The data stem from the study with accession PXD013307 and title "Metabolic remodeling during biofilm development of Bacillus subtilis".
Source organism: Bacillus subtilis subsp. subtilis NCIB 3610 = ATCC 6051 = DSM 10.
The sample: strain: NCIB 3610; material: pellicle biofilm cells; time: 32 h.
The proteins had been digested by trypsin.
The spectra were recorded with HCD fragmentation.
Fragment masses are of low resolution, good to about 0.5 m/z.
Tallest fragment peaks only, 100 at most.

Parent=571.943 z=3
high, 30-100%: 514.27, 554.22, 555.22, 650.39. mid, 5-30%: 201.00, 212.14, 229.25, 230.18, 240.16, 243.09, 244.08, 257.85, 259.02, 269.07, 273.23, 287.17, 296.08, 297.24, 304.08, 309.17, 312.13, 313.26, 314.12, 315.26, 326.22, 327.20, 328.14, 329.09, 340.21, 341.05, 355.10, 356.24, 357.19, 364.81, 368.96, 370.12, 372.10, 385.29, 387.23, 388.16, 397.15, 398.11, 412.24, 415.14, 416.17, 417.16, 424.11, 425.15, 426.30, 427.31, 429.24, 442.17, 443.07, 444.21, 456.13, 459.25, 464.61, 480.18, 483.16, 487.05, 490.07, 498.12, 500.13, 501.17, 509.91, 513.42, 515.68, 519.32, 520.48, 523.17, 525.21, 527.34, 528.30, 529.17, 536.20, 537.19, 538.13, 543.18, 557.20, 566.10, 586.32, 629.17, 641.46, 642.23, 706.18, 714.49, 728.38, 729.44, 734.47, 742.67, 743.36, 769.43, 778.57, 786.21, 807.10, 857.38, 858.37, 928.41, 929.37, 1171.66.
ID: TGAGQQDQAEVDPNKR (0.99)
Chemical formula: C68H112N24O28 | Calculated monoisotopic mass: 1712.8078 Da | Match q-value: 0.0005 | Organism: Bacillus subtilis | Termini: one end was not made by the enzyme | Order not fixed by the main ion series: D7-Q8, A9-E10, K15-R16
Ion assignments: b3 230.18; y4 2+ 257.85; b4-H2O 269.07; b4 287.17; y6 2+ 364.81; b5-H2O 397.15; b5 415.14; y3 417.16; b9 2+ or y7 2+ 429.24; y4 514.27; b6-H2O 525.21; b6 543.18; parent-H2O 3+ 566.10; y10 2+ 586.32; y5 629.17; y11 2+ 650.39; b14 2+ 706.18; y12 2+ 714.49; y6 728.38; y6 M+1 729.44; y14 2+ 778.57; b8 786.21; y15 2+ 807.10; y7 or b9 857.38; y8 928.41; y8 M+1 929.37; y10 1171.66